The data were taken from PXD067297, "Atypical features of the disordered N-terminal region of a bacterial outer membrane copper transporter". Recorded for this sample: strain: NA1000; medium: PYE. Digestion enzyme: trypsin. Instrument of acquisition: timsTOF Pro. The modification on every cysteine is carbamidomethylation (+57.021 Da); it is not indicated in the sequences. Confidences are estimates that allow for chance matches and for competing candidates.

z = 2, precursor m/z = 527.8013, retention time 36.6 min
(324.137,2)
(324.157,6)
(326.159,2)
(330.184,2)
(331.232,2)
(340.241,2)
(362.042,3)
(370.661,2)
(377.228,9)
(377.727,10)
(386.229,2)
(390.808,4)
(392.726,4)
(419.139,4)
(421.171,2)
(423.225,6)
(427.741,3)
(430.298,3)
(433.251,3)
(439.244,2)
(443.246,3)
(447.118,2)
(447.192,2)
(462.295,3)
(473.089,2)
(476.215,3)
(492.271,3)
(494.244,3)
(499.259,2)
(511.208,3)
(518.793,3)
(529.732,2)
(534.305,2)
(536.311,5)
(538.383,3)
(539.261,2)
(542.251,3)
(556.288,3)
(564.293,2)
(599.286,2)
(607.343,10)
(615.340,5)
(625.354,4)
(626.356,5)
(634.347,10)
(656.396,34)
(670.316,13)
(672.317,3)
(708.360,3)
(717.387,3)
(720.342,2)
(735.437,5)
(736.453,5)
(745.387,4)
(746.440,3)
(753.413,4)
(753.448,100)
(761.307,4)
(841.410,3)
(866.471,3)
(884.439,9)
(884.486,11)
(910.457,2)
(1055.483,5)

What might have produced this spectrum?
GLMPPEVLAK
Probability: 99%

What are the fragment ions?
[(324.157, "internal PPE"), (331.232, "y3"), (377.228, "y7²⁺"), (423.225, "internal PPEV"), (430.298, "y4"), (518.793, "precursor-H2O²⁺"), (607.343, "internal PPEVLA"), (656.396, "y6"), (735.437, "y7-H2O"), (753.448, "y7"), (866.471, "y8-H2O"), (884.486, "y8")]

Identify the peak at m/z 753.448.
m/z 753.448 is identified as y7, representing the last 7 residues (PPEVLAK), charge 1+.

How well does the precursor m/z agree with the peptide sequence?
The calculated m/z equals 527.8019; accordingly, the error equals -1.1 ppm.